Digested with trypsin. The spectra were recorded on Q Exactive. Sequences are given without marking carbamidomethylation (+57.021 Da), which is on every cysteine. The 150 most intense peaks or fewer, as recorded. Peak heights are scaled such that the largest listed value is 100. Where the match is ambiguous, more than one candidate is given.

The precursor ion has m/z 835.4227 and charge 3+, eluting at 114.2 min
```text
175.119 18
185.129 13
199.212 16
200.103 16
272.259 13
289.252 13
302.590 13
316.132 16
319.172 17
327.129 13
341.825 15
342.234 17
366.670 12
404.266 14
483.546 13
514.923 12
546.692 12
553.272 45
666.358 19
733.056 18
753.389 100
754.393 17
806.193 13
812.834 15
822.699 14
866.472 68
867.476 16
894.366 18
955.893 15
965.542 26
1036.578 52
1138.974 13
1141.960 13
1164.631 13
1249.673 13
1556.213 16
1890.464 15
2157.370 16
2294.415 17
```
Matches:
- ETFNSPAM(ox)YVAIQAVLSLYASGR (prob. 0.80)
- ETFNSP(ox)AMYVAIQAVLSLYASGR (prob. 0.10)
Localization is not certain.
Assignments (top candidate): 175.119 is y1, 185.129 is int(AI), 200.103 is int(QA), 316.132 is int(PAM(ox)), 319.172 is y3, 553.272 is y5, 666.358 is y6, 753.389 is y7, 754.393 is y7 isotope, 866.472 is y8, 867.476 is y8 isotope, 894.366 is b8, 965.542 is y9, 1036.578 is y10, 1164.631 is y11